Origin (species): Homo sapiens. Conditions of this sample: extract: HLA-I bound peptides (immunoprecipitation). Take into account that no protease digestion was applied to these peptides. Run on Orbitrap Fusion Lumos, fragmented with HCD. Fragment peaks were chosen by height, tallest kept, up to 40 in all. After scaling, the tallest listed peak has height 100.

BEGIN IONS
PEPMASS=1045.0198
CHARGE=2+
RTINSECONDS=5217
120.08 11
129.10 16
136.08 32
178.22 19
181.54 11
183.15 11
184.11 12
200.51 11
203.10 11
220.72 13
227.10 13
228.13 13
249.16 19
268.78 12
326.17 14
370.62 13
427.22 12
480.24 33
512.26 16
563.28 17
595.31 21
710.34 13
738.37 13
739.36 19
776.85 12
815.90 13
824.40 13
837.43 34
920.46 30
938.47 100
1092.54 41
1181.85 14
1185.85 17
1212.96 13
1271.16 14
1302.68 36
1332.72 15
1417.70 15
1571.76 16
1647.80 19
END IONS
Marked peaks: 120.08 (imm. F); 136.08 (imm. Y); 227.10 (int PE); 228.13 (b_2); 326.17 (int PEV); 427.22 (int PEVT); 480.24 (int PGPID); 512.26 (b_4); 595.31 (b_11^2+); 738.37 (b_6); 815.90 (b_15-NH3^2+); 824.40 (b_15^2+); 837.43 (b_7); 920.46 (b_8-H2O); 938.47 (b_8); 1092.54 (b_10); 1302.68 (b_12); 1417.70 (b_13); 1647.80 (b_15)
Possible sequences:
- VQFHPEVTPGPIDTEYLF [99%]
Calculated mass: 2088.0204 Da
Mass error: +2.2 ppm
Backbone bonds with an ion: 10 of 17
Observed mass: 2088.025 Da
Residues whose order the peaks leave open: V1-Q2, F3-H4, P5-E6, P9-G10, T14-E15, Y16-F18